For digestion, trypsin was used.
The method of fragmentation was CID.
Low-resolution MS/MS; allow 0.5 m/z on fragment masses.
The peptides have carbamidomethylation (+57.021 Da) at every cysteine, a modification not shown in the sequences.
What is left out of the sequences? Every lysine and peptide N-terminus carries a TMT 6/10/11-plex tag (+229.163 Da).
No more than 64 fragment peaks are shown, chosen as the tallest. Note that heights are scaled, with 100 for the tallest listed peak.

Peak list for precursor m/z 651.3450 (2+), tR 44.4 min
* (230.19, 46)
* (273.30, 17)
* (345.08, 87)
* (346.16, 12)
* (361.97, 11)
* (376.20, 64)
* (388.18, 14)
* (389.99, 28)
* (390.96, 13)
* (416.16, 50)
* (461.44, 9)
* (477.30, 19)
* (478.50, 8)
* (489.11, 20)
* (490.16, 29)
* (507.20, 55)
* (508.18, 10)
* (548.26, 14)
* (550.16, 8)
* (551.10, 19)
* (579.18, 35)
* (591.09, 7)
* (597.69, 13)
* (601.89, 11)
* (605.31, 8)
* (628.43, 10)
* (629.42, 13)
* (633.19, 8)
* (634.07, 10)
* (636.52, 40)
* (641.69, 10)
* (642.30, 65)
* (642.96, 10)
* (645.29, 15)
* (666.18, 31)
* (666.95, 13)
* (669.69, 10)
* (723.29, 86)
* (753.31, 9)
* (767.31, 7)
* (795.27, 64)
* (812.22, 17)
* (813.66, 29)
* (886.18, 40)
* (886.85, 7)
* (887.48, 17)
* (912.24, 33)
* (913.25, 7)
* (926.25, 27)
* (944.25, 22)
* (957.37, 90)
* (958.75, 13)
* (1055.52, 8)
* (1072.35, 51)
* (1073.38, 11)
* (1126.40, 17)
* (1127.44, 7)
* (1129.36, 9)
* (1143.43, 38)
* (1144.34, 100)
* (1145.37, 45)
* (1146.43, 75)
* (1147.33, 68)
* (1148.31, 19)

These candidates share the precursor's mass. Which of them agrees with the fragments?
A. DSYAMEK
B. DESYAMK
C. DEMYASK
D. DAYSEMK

Candidate D. Compare the matched b and y ions: 6 for A, 6 for B, 5 for C and 13 for D.

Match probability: 99%
Peak identities:
mz,ion
345.08,b1
376.20,y1
388.18,a2
416.16,b2
489.11,y2-H2O
490.16,y2-NH3
507.20,y2
508.18,y2 iso1
551.10,a3
579.18,b3
642.30,prec-H2O 2+
666.18,b4
723.29,y4
767.31,a5
795.27,b5
886.18,y5
926.25,b6
957.37,y6